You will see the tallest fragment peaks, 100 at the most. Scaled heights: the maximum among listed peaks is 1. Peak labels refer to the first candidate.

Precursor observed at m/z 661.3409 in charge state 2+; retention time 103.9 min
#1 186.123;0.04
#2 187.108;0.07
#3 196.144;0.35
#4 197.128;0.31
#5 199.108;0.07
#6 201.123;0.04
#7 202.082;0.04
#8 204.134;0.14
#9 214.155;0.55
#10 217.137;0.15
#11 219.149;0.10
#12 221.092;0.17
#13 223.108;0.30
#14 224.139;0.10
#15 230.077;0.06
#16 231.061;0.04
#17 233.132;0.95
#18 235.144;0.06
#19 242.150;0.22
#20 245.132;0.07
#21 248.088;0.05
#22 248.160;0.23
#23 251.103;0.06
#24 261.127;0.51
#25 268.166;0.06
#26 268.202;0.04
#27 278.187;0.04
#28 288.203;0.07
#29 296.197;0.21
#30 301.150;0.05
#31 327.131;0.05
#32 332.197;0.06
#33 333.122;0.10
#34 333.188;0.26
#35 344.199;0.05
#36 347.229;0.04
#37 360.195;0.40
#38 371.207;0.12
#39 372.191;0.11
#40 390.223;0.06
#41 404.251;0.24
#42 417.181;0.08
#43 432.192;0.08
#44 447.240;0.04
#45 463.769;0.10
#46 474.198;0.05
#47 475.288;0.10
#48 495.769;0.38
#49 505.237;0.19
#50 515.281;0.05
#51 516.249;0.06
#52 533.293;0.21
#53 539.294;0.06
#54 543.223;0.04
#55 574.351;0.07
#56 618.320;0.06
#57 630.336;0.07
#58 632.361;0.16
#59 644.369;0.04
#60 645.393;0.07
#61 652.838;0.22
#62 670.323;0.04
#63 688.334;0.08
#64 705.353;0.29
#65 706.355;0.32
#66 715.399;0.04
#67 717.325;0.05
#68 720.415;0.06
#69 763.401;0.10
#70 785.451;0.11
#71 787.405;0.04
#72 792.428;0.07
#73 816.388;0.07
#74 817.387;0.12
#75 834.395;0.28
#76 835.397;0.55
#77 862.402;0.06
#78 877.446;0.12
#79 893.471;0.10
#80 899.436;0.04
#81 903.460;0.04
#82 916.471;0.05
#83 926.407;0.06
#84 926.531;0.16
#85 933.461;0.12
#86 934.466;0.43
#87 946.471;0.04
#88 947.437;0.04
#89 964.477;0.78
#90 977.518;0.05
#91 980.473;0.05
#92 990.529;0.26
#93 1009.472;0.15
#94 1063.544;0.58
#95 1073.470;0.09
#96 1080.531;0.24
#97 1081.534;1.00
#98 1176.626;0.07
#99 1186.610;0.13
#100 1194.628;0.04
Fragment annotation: 214.155 -> a2; 224.139 -> b2-H2O; 242.150 -> b2; 301.150 -> y6-NH3++; 333.188 -> y3; 371.207 -> b3-H2O; 372.191 -> b3-NH3; 505.237 -> y5; 618.320 -> y6; 705.353 -> y7; 816.388 -> y8-H2O; 834.395 -> y8; 933.461 -> y9; 1080.531 -> y10
Peptide call: QIFVESLGDSAR (0.99)
Formula: C57H92N16O20; Calculated mass: 1320.6674 Da; Error: -0.1 ppm; Cleavages seen: 7 of 11; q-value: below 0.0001; Species: Chlorobaculum tepidum; Precursor neutral mass: 1320.667 Da
Likely co-fragmented peptide: M(+15.99)LVSNMVEGVTK (2+), giving 248.160 -> y2; 261.127 -> b2; 347.229 -> y3; 360.195 -> b3; 404.251 -> y4; 533.293 -> y5; 632.361 -> y6; 763.401 -> y7; 877.446 -> y8; 964.477 -> y9; 1063.544 -> y10; 1176.626 -> y11

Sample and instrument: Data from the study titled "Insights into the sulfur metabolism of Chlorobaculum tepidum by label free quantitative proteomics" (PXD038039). organism=Chlorobaculum tepidum TLS. Proteins were subjected to digestion with trypsin. The technique used to fragment the peptides was HCD.